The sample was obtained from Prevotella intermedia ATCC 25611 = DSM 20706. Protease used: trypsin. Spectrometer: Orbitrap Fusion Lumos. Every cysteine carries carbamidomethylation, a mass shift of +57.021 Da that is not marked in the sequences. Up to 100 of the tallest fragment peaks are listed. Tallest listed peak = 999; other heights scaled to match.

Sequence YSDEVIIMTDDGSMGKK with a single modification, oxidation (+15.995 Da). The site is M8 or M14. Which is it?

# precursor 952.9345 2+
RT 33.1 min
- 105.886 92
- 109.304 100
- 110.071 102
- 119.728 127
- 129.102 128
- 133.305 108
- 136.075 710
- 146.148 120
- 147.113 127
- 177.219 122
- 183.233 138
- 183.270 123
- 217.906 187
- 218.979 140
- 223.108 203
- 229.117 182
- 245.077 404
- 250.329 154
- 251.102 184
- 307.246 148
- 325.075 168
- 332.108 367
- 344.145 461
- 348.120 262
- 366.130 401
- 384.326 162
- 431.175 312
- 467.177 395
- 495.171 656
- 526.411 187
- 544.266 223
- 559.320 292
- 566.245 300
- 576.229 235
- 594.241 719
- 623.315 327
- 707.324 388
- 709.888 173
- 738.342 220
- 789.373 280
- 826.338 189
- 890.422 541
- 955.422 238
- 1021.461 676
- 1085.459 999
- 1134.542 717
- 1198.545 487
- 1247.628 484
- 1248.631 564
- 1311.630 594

y6 at 623.315 and y7 at 738.342 will fit M14 but will not fit M8. The position is M14, as in YSDEVIIMTDDGSM[Oxidation]GKK.

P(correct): 99%
Explained peaks: 147.113 y1 | 623.315 y6 | 738.342 y7 | 1085.459 y10 | 1198.545 y11 | 1311.630 y12 | 251.102 b2 | 366.130 b3 | 495.171 b4 | 594.241 b5 | 707.324 b6 | 129.102 y1-H2O | 559.320 y6-CH4SO | 789.373 y8-CH4SO | 890.422 y9-CH4SO | 1021.461 y10-CH4SO | 1134.542 y11-CH4SO | 1247.628 y12-CH4SO | 348.120 b3-H2O | 576.229 b5-H2O | 223.108 a2 | 467.177 a4 | 566.245 a5 | 229.117 int EV | 245.077 int DE | 332.108 int SDE | 344.145 int DEV | 431.175 int SDEV | 136.075 immonium Y | 1248.631 y12-CH4SO isotope